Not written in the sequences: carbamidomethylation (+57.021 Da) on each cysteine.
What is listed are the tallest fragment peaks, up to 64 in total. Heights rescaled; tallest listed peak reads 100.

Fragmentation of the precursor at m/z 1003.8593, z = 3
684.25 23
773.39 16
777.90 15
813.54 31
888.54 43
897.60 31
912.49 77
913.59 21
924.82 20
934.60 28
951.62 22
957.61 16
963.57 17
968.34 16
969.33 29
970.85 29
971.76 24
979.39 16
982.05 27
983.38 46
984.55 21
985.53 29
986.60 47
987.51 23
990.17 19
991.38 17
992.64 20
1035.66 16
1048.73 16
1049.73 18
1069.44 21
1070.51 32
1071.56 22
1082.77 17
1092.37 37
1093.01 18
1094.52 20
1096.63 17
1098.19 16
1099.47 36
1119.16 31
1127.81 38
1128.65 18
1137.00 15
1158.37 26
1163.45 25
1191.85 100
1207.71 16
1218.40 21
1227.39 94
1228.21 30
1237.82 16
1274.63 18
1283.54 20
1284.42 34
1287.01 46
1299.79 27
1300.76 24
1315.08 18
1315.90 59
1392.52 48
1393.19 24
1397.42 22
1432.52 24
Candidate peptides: {"ILGCIAGAAGDLLDKLETQSAVEFVGYAK": "99%"}
Mods: only the fixed ones; Calculated mass: 3008.5529 Da; Share of listed intensity explained: 51%; Backbone bonds with an ion: 15 of 28; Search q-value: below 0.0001; Precursor neutral mass: 3008.556 Da
Matched peaks: 684.25: y6, 813.54: y7, 897.60: b18-H2O^2+, 912.49: y8, 913.59: y8 isotope, 970.85: b19^2+, 983.38: y9, 984.55: y9 isotope, 1049.73: b21^2+, 1070.51: y10, 1071.56: y10 isotope, 1092.37: y20^2+, 1094.52: b12-H2O, 1099.47: b22^2+, 1127.81: y21^2+, 1163.45: y22^2+ or b23^2+, 1191.85: y23^2+, 1207.71: b13-H2O, 1227.39: y24^2+, 1283.54: y25^2+, 1287.01: b25^2+, 1299.79: y12, 1300.76: y12 isotope, 1315.08: b26^2+, 1392.52: y27^2+, 1432.52: b28^2+

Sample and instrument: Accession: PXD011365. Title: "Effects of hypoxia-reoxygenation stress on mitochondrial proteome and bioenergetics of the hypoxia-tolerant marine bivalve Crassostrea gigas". The sample was obtained from Magallana gigas. Protease: trypsin. Fragments were measured at unit resolution, so match them within 0.5 m/z.